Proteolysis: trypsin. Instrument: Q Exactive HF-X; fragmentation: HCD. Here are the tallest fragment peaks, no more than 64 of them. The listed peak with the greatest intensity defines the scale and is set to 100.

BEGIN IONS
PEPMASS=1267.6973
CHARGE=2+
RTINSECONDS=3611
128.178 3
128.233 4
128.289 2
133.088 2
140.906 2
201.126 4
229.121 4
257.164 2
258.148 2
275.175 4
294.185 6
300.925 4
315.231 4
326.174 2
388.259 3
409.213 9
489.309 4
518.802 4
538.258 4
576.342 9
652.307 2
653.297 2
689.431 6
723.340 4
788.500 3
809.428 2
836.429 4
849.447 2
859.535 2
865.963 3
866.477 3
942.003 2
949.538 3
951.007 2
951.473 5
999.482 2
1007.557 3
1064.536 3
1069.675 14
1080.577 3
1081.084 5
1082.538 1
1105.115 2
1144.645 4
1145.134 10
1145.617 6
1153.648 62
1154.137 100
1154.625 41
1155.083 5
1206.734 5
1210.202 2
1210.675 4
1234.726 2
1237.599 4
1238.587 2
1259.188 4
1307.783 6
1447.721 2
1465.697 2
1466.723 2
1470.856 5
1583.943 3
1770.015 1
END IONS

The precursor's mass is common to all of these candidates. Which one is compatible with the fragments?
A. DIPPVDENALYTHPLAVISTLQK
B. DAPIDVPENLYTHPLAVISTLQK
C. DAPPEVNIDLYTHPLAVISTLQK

A, peptide DIPPVDENALYTHPLAVISTLQK. For the b and y ions, the match counts are 18 for A, 14 for B and 16 for C.

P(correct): 99%
Matched peaks:
ion	m/z
y_21(2+)	1153.65
y_10	1069.68
y_21-NH3(2+)	1145.13
y_5	576.34
int PPVD	409.21
y_6	689.43
y_12	1307.78
int PPV	294.19
y_13	1470.86
y_11	1206.73
precursor-NH3(2+)	1259.19
y_21-H2O(2+)	1144.65
int PPVDE	538.26
b_2	229.12
y_2	275.18
a_2	201.13
y_4	489.31
y_17(2+)	949.54
y_3	388.26
y_7	788.50
y_14	1583.94
b_10	1064.54
y_2-NH3	258.15
b_3	326.17
b_13-H2O	1447.72
y_8	859.54
y_2-H2O	257.16
y_20(2+)	1105.12
b_13	1465.70